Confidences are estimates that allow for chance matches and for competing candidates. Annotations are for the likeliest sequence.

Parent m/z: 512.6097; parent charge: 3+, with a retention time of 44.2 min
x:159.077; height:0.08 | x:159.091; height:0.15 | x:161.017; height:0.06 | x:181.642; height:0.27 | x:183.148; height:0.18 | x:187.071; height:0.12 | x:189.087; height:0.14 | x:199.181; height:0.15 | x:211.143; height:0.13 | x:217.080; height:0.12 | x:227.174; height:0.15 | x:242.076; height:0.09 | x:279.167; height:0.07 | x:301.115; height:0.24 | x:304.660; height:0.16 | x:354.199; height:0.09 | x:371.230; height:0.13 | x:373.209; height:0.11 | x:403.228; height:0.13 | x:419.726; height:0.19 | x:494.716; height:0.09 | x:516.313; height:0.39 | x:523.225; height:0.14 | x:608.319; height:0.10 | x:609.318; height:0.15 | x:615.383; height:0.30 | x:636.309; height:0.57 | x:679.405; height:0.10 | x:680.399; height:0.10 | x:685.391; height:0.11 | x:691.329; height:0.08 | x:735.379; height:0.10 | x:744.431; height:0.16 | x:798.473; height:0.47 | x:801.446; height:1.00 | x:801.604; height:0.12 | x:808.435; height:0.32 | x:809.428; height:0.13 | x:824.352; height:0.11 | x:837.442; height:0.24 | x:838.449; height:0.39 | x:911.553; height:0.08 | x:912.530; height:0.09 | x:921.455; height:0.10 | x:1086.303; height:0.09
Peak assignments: 403.23 y3 +RID, 516.31 y4 +I, 615.38 y5 +V, 744.43 y6 +E, 801.45 y7 +G, 523.23 b5, 636.31 b6 +L, 735.38 b7 +V, 608.32 a6
Possible identities:
* VGHDNLVGEVIRID (secure, 99%)
Modifications: none
Molecular formula: C66H110N20O22
Explained intensity: 35%
Backbone bonds with an ion: 7 of 13
Source protein: V-type proton ATPase catalytic subunit A (VMA1, P17255)
Taxon: Saccharomyces cerevisiae
Observed mass: 1534.807 Da
Cleavage: one end was not made by the enzyme

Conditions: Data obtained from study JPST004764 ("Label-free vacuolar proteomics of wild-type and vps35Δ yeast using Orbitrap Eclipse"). Sample source (organism): Saccharomyces cerevisiae. The study asks which proteins, especially retromer cargoes, accumulate in the vacuole when the retromer subunit Vps35 is missing. Vacuoles were isolated from wild-type and vps35 deletion budding yeast grown to stationary phase and compared by label-free proteomics. Vacuole isolation from stationary-phase cells; digestion with the Preomics iST kit; label-free DDA on an Orbitrap Eclipse with FAIMS (-45/-65 V); Proteome Discoverer search against UniProt yeast, 1% FDR. Experimental condition: strain: BY4741; material: isolated vacuoles; genotype: wild type; time: stationary phase. Proteins were subjected to digestion with trypsin. Run on Orbitrap Eclipse, fragmented with HCD.